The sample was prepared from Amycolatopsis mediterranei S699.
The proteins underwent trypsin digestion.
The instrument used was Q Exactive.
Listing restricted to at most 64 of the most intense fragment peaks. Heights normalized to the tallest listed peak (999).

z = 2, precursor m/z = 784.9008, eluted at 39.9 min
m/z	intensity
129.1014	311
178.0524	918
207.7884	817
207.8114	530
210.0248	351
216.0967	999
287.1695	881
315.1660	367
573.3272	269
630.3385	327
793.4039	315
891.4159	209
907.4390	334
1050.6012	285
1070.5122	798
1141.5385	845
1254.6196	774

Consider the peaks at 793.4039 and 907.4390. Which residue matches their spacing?
It works out to 114.0351, which fits asparagine (N) (residue mass 114.0429).

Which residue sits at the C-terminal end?
K, that is, lysine.

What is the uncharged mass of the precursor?
In daltons, 1567.787, from (m/z − 1.00728) × 2.

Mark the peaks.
{"y5": 573.3272, "y6 +G": 630.3385, "y7 +Y": 793.4039, "y8 +N": 907.4390, "y9 +Y": 1070.5122, "y10 +A": 1141.5385, "y11 +L": 1254.6196, "b3 +TGG": 216.0967, "b4 +V": 315.1660, "y1-H2O": 129.1014, "a4": 287.1695}

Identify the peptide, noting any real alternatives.
TGGVLAYNYGPETVK
Match confidence: 99%
Not ruled out: n/a

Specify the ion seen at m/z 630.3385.
m/z 630.3385 = y6; the last 6 residues (GPETVK), charge 1+.

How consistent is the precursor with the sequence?
Theoretical m/z 784.9014; mass error -0.7 ppm.